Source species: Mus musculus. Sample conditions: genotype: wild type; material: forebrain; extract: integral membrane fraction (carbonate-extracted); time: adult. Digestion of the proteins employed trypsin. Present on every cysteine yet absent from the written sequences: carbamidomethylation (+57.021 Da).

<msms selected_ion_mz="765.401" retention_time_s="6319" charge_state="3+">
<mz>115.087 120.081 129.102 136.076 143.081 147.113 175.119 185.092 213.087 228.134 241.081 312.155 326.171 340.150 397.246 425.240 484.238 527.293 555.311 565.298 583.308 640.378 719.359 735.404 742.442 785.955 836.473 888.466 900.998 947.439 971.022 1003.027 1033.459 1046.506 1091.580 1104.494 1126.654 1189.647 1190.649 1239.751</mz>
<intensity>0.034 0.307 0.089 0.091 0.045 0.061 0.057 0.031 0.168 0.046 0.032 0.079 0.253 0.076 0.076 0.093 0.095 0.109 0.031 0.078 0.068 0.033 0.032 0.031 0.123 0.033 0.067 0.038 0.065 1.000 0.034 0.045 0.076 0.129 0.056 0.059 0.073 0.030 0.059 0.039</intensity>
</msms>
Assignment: AAFGM[Oxidation]ETSMLLGAQKPLSQAVK - 90%
PTMs: oxidation on M5; Formula: C100H168N26O31S2; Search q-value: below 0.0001; Source protein: Cholesterol 24-hydroxylase (Cyp46a1, Q9WVK8); Protein positions: 195-216; Species: Mus musculus; Neutral mass: 2293.181 Da
Fragment assignments: a2 (115.087); imm(F) (120.081); y1-H2O (129.102); b2 (143.081); y1 (147.113); y11-NH3 2+ (555.311); y7 (742.442); y15 2+ (785.955); y16 2+ (836.473); y17 2+ (900.998); y19-CH4SO 2+ (971.022); y19 2+ (1003.027); y11 (1126.654); y12 (1239.751)